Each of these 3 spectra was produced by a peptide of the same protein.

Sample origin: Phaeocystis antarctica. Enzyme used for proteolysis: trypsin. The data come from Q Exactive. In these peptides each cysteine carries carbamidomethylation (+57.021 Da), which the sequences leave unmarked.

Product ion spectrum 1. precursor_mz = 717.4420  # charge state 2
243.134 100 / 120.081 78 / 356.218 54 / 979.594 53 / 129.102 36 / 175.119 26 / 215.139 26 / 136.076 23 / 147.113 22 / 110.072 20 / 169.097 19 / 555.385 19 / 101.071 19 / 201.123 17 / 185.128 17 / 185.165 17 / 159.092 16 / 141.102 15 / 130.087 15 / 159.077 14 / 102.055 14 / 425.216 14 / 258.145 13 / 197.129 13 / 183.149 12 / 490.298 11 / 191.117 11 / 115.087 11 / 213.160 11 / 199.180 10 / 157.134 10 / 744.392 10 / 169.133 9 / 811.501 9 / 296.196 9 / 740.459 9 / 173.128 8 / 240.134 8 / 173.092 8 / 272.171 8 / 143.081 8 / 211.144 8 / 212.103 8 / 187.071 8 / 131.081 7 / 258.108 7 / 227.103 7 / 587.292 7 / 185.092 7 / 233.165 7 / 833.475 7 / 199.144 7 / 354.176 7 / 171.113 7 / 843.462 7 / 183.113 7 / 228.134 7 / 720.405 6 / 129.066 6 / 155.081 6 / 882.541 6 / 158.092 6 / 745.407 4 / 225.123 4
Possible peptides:
  IELVPAAGGAPVVLK - 99%
Interpreted peaks: 147.113 y1 +K, 555.385 y5, 811.501 y9, 882.541 y10 +A, 979.594 y11 +P, 490.298 y11++, 243.134 b2 +IE, 356.218 b3 +L, 129.102 y1-H2O, 130.087 y1-NH3, 225.123 b2-H2O, 215.139 a2, 240.134 PAA internal, 296.196 PVV internal, 354.176 PAAGG internal, 425.216 PAAGGA internal, 102.055 imm(E)

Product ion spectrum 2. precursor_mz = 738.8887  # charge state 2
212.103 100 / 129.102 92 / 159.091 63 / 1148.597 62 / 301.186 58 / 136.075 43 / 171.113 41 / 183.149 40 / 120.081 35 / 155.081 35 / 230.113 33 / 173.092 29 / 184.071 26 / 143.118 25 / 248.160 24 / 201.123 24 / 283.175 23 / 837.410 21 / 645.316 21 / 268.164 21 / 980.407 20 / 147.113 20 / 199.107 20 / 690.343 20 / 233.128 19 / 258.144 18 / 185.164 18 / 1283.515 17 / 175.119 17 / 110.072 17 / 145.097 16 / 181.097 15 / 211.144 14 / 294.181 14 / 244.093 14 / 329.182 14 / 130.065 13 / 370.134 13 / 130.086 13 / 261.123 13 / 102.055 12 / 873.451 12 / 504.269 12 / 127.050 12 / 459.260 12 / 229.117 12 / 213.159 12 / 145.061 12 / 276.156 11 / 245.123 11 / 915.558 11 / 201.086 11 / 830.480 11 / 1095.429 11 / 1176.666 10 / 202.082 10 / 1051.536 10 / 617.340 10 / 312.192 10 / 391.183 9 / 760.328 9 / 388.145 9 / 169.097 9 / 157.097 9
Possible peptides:
  ATGVPTIFWLDEK - 99%
Interpreted peaks: 147.113 y1 +K, 276.156 y2 +E, 391.183 y3 +D, 504.269 y4 +L, 690.343 y5 +W, 837.410 y6 +F, 1051.536 y8 +TI, 1148.597 y9 +P, 173.092 b2 +AT, 230.113 b3 +G, 329.182 b4 +V, 129.102 y1-H2O, 130.086 y1-NH3, 258.144 y2-H2O, 155.081 b2-H2O, 212.103 b3-H2O, 145.097 a2, 301.186 a4, 294.181 PTI-H2O internal, 312.192 PTI internal, 459.260 PTIF internal, 102.055 imm(E), 120.081 imm(F), 159.091 imm(W)

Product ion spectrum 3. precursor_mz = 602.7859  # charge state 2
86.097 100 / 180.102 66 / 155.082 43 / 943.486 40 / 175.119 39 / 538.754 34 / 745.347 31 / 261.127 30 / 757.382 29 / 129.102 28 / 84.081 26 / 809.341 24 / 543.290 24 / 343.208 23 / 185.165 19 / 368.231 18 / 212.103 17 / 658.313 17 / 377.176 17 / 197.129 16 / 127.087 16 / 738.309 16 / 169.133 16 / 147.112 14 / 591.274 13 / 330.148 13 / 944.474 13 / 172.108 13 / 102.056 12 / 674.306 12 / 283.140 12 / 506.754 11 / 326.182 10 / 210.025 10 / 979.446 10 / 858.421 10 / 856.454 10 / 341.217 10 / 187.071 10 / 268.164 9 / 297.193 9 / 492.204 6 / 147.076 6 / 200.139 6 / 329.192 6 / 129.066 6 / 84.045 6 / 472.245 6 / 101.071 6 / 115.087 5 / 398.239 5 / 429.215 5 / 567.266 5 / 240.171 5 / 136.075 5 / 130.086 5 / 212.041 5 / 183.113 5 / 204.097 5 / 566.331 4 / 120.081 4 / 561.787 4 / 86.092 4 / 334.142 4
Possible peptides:
  AGPGLAM[+15.9949]VDSDR - 99%
Interpreted peaks: 175.119 y1 +R, 377.176 y3 +SD, 492.204 y4 +D, 591.274 y5 +V, 738.309 y6 +M[+15.9949], 809.341 y7 +A, 979.446 y9 +GL, 538.754 y10++ +P, 567.266 y11++ +G, 129.066 b2 +AG, 283.140 b4 +PG, 674.306 y6-CH4SO, 745.347 y7-CH4SO, 506.754 y10-CH4SO++, 101.071 a2, 212.103 GPG internal, 268.164 PGL internal, 86.097 imm(L/I)
Probably co-isolated: IM[+15.9949]SVVDAEPAR, 2+, precursor 602.31. Ions: 261.127 b2, 343.208 y3, 543.290 y5, 658.313 y6, 757.382 y7, 856.454 y8, 943.486 y9

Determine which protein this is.
Isocitrate dehydrogenase (NADP(+)) (PANT1444_LOCUS1262, A0A7S0H6H7).

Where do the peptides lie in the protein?
IELVPAAGGAPVVLK (222-236), AGPGLAMVDSDR (350-361), ATGVPTIFWLDEK (505-517).

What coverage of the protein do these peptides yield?
A total of 40 of 761 residues (5%).